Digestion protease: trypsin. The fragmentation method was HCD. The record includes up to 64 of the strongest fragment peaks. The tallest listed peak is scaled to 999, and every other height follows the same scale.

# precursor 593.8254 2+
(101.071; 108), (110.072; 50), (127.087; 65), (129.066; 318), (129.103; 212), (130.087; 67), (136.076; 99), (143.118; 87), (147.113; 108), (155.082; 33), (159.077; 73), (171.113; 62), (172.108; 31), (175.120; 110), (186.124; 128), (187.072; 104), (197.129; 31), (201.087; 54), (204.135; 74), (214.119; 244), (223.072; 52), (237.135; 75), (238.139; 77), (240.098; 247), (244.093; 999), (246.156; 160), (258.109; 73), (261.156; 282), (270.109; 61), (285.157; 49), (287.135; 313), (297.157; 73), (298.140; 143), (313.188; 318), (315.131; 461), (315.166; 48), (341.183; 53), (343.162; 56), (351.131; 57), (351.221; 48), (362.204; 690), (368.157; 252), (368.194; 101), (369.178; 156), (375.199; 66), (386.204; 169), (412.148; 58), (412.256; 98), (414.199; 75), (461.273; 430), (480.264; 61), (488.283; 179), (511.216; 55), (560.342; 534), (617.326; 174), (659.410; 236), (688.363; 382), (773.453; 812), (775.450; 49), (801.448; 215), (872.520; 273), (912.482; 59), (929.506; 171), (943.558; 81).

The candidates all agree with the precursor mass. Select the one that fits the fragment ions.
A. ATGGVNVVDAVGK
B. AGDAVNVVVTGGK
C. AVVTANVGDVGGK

B (AGDAVNVVVTGGK). Count the b and y ions that match: 5 for A, 14 for B and 4 for C.

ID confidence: near certain
Assignments: 101.07 -> a2, 129.07 -> b2, 129.10 -> y1-H2O, 130.09 -> y1-NH3, 143.12 -> int(AV-CO), 147.11 -> y1, 159.08 -> int(TG), 171.11 -> int(AV), 186.12 -> y2-H2O, 187.07 -> int(DA), 204.14 -> y2, 214.12 -> int(VN), 244.09 -> b3, 261.16 -> y3, 285.16 -> int(AVN), 287.14 -> a4, 313.19 -> int(VNV), 315.13 -> b4, 315.17 -> int(VTGG), 343.16 -> int(GDAV), 362.20 -> y4, 386.20 -> a5, 412.26 -> int(VNVV), 414.20 -> b5, 461.27 -> y5, 511.22 -> b6-NH3, 560.34 -> y6, 659.41 -> y7, 773.45 -> y8, 872.52 -> y9, 943.56 -> y10